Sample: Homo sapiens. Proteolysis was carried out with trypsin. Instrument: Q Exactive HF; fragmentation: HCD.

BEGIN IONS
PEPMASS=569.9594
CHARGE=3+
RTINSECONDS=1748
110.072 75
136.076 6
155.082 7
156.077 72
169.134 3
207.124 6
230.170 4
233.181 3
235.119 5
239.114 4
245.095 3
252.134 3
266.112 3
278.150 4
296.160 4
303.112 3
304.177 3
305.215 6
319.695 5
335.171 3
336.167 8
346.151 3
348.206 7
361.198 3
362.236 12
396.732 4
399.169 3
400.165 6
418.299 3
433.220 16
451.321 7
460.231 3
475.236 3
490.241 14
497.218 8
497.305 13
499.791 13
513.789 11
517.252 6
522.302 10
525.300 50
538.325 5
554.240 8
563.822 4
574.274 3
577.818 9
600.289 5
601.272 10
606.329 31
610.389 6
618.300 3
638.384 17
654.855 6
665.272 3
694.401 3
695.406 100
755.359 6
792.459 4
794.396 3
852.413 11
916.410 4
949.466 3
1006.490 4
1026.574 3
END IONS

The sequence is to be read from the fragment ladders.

The precursor at m/z 569.9594, charge 3+, has a neutral mass of 1706.856 Da.

From the C-terminus, the y series, with water plus one proton (19.018) as its origin:
y1 156.077: +137.059 = H
y2 303.112: +147.035 = M(+15.99)
y3 400.165: +97.053 = P
y4 497.218: +97.053 = P
y5 554.240: +57.022 = G
y ion 916.410: +362.170 = a stretch of undetermined residues
What remains between the final y ion and the whole peptide (MH+)? 791.45 = a stretch of undetermined residues

From the N-terminus, the b series, with one proton (1.007) as its origin:
b1 362.236: +361.229 = G with the terminal +304.21
b2 525.300: +163.064 = Y
b3 638.384: +113.084 = L/I
b4 695.406: +57.022 = G
b5 792.459: +97.053 = P
b7 1026.574: +234.115 = a mass that would fit A + Y, or F + S, or H + P

Across the two ladders, b 1026.574 to the complement of y 554.240: 128.06 = Q

The steps fix (tmtpro)-GYLGP(234.115 Da)QGPPM(ox)H, where a mass stands for residues that they leave open. Each L may be isoleucine.

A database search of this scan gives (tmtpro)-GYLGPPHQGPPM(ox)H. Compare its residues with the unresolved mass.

234.115 = PH (calculated 234.112)
Calculated mass 1706.852 Da; observed 1706.856 Da.

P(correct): 0.99
Fragment assignments:
695.406  b4
110.072  H immonium
156.077  y1
525.300  b2
606.329  b9^2
638.384  b3
433.220  y4-CH4SO
490.241  y5-CH4SO
497.305  a2
362.236  b1
852.413  y8-CH4SO
513.789  b7^2
577.818  b8^2
554.240  y5
336.167  y3-CH4SO
497.218  y4
155.082  internal GP
207.124  internal PH-CO
610.389  a3
517.252  internal PPHQG
755.359  y7-CH4SO
400.165  y3
305.215  intact tag
136.076  Y immonium
654.855  b10^2
235.119  internal PH
916.410  y8
239.114  y2-CH4SO
1006.490  y10-CH4SO
792.459  b5
665.272  y6-NH3
252.134  internal GPP
618.300  y6-CH4SO
949.466  y9-CH4SO
303.112  y2
1026.574  b7
460.231  internal PPHQ
245.095  internal PM(ox)
399.169  internal GPPM(ox)